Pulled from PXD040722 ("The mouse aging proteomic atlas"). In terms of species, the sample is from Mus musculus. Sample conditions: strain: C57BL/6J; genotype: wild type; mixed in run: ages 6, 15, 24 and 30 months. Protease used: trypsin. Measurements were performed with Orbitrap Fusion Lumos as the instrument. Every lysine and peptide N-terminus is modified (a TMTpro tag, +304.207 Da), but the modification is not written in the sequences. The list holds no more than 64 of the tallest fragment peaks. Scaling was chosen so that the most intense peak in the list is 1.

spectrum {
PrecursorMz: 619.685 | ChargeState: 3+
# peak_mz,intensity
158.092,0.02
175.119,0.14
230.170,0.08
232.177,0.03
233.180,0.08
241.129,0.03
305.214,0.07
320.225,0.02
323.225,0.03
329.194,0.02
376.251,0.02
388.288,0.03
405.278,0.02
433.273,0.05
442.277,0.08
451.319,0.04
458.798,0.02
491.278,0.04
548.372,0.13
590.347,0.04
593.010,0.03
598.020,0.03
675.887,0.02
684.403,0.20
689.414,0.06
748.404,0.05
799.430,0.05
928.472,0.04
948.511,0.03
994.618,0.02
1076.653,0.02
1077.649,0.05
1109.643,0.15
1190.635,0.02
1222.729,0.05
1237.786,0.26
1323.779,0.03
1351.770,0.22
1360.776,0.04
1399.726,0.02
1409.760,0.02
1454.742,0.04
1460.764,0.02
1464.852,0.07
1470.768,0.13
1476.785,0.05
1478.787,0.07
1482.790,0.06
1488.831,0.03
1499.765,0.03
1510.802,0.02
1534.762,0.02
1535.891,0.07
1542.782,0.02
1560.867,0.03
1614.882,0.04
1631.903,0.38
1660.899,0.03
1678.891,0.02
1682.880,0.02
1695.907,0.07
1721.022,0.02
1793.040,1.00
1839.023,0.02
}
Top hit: QKEDLELAM(ox)R
Confidence: firm, 99%
Not ruled out: n/a
Molecular formula: C67[13C]14H139N17[15N]4O25S | Calculated mass: 1856.0323 Da | Explained intensity: 30% | Backbone bonds with an ion: 8 of 9 | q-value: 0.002 | Protein match: Serine/threonine-protein kinase 10 (Stk10, O55098) | Organism: Mus musculus
Peak assignments:
- 175.119: y1
- 748.404: y6
- 433.273: b1
- 994.618: b3
- 1109.643: b4
- 1222.729: b5
- 1351.770: b6
- 1464.852: b7
- 1535.891: b8
- 158.092: y1-NH3
- 329.194: y3-CH4SO
- 442.277: y4-CH4SO
- 684.403: y6-CH4SO
- 799.430: y7-CH4SO
- 928.472: y8-CH4SO
- 1360.776: y9-CH4SO
- 405.278: a1
- 1323.779: a6
- 305.214: cleaved tag